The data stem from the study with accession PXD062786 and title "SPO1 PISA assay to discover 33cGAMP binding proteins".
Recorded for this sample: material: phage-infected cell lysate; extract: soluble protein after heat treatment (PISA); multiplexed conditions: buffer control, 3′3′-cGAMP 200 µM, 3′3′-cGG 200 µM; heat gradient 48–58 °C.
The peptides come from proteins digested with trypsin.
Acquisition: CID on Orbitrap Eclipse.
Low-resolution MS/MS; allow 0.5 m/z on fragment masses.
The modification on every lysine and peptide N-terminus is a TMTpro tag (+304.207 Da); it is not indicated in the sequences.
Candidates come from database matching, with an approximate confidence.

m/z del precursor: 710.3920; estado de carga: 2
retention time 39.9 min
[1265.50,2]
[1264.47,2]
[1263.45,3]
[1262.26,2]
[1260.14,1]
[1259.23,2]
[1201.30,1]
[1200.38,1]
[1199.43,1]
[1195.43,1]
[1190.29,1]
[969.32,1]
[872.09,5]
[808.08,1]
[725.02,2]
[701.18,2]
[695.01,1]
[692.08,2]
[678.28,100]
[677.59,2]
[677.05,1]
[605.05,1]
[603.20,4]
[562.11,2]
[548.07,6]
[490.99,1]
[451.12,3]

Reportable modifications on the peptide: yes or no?
Yes (oxidation on M5).

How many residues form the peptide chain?
The peptide has 7 residues.

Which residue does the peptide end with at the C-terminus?
K = lysine.

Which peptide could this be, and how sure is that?
  GEAYM(ox)PK - very high, 99%

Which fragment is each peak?
y(1) 451.12
y(2) 548.07
b(4) 725.02
b(5) 872.09
y(3)-NH3 678.28
parent-H2O²⁺ 701.18

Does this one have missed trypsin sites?
None.

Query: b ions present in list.
b4 and b5.